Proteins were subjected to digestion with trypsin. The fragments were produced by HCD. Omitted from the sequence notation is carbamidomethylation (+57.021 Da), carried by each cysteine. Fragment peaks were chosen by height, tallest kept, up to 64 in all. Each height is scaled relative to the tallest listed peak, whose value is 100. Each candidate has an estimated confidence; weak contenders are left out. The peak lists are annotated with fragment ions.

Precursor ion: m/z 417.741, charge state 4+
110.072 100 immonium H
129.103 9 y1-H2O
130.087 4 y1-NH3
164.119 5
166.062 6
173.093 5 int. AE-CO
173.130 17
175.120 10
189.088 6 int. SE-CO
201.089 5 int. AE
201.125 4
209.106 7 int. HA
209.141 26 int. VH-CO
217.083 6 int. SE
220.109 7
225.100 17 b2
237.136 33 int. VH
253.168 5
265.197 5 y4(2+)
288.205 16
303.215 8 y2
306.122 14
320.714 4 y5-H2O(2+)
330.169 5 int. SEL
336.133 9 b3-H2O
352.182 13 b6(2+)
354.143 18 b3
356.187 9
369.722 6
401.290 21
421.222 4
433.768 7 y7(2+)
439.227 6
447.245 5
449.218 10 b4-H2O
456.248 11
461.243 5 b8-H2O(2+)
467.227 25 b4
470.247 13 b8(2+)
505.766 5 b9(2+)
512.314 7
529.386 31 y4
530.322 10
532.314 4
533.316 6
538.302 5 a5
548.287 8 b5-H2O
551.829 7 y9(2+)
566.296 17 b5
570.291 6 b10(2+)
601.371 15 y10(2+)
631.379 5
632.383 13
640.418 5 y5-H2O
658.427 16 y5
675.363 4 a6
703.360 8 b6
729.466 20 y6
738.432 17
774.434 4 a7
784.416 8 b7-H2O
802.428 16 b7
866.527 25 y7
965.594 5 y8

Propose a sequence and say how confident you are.
HSELVHVHAELLRK - high, 99%

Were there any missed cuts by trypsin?
The count is 1, after R13.

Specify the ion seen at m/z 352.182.
Ion: b6(2+). m/z: 352.182. Corresponds to the first 6 residues (HSELVH), charge 2+.

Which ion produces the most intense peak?
What appears at m/z 110.072 is immonium H, namely the immonium ion of histidine.